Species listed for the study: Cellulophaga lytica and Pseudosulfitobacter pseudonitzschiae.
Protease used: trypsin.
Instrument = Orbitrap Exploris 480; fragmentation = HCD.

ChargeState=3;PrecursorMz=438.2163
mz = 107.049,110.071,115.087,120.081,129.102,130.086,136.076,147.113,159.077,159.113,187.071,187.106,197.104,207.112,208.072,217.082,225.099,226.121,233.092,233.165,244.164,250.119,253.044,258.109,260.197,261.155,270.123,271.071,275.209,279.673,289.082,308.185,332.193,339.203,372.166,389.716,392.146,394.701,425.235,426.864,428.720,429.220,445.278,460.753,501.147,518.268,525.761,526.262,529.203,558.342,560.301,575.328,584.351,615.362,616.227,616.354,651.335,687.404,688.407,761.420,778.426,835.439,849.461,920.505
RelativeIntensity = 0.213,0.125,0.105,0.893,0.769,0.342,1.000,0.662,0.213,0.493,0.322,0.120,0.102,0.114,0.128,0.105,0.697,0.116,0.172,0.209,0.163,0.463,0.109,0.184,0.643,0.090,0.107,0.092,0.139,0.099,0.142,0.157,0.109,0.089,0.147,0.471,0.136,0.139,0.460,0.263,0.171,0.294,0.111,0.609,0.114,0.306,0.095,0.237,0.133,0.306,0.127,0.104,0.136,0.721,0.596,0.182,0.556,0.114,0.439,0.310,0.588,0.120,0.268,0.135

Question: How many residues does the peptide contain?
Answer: It contains 11 residues.

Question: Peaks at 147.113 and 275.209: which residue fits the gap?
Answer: Observed 128.096, residue mass 128.095, matched to lysine (K).

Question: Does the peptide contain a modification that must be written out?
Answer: No, nothing to report.

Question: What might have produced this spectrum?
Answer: NYDAAYGPWKK - firm, 99%

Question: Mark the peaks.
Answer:
  147.113 y1
  275.209 y2
  558.342 y4
  279.673 y4^2
  615.362 y5
  308.185 y5^2
  778.426 y6
  389.716 y6^2
  849.461 y7
  425.235 y7^2
  920.505 y8
  460.753 y8^2
  518.268 y9^2
  129.102 y1-H2O
  130.086 y1-NH3
  250.119 a2
  258.109 int. DAA
  136.076 imm(Y)